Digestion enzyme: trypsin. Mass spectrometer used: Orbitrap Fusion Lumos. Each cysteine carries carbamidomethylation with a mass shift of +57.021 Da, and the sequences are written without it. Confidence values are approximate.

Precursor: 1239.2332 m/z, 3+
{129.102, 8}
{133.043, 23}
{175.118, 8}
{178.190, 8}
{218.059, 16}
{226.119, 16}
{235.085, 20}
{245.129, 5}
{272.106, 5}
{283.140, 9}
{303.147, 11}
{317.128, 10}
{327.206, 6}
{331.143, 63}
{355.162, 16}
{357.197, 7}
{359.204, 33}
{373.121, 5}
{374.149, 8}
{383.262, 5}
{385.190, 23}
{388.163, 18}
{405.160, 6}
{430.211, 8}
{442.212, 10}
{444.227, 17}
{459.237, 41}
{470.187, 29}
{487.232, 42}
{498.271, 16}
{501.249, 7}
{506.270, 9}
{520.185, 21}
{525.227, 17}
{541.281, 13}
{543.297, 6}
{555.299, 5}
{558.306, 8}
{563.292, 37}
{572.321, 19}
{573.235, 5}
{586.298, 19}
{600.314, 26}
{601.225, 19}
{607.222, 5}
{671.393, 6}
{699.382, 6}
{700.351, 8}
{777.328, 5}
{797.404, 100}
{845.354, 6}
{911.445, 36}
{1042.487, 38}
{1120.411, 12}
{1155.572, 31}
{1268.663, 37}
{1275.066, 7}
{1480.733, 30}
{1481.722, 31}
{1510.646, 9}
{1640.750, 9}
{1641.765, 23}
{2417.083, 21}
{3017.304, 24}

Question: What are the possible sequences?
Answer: GVCGLIVPQEDMPFCDSGICPDIIMNPHGFPSR
Estimated probability: 98%

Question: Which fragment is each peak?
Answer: 175.118 y1 | 359.204 y3 | 506.270 y4 | 563.292 y5 | 700.351 y6 | 797.404 y7 | 911.445 y8 | 1042.487 y9 | 1155.572 y10 | 1268.663 y11 | 1480.733 y13 | 1640.750 y14 | 2417.083 y21 | 3017.304 y26 | 317.128 b3 | 374.149 b4 | 487.232 b5 | 600.314 b6 | 699.382 b7 | 129.102 a2 | 459.237 a5 | 572.321 a6 | 671.393 a7 | 218.059 internal CG | 226.119 internal PQ | 245.129 internal PF | 331.143 internal CGL | 355.162 internal PQE | 383.262 internal GLIV | 405.160 internal PFC | 430.211 internal VCGL | 444.227 internal CGLI | 470.187 internal PQED | 520.185 internal PFCD | 601.225 internal PQEDM | 133.043 imm. C(cam)

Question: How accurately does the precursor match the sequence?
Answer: Error +0.4 ppm vs. calculated m/z 1239.2327.